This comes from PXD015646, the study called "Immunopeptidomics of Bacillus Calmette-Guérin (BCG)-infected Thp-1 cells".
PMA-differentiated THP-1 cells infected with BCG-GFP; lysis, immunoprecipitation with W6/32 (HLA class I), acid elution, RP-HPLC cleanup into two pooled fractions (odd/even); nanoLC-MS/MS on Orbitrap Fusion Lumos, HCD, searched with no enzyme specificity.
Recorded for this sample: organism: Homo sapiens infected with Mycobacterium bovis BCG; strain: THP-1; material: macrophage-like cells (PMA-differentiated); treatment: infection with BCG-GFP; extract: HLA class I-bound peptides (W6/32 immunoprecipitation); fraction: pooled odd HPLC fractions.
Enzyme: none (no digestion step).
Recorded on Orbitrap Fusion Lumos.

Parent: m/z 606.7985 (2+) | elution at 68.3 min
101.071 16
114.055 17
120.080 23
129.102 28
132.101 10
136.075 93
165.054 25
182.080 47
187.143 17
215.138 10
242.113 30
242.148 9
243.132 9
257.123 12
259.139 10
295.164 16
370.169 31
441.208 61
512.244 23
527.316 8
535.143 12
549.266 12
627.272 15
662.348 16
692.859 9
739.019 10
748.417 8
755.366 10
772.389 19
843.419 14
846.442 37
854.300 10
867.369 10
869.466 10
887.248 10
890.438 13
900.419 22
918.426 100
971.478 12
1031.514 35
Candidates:
1) [Acetyl]-AQQAADKYLY [0.99]
Theoretical neutral mass: 1211.5823 Da | Share of listed intensity explained: 67% | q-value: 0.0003 | Protein match: Myosin-9 (MYH9, P35579) | Protein positions: 2-11
Labelled peaks: 182.08 y(1); 295.16 y(2); 772.39 y(6); 843.42 y(7); 971.48 y(8); 114.06 b(1); 242.11 b(2); 370.17 b(3); 441.21 b(4); 512.24 b(5); 627.27 b(6); 755.37 b(7); 918.43 b(8); 1031.51 b(9); 900.42 b(8)-H2O; 890.44 a(8); 257.12 int QQ; 101.07 imm Q; 136.08 imm Y